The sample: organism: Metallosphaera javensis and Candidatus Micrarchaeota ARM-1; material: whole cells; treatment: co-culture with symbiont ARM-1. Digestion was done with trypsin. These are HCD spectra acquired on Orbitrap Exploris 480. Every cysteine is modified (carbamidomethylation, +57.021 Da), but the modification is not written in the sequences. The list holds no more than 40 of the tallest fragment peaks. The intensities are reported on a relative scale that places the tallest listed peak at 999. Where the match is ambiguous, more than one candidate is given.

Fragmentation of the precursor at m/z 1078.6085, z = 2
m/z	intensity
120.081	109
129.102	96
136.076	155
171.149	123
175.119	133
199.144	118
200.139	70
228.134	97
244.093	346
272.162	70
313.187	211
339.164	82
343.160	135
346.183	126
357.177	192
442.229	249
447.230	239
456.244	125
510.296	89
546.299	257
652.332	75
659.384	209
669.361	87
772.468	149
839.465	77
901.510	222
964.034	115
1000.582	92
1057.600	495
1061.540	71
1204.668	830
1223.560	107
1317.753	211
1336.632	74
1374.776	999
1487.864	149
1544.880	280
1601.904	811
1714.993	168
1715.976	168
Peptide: none found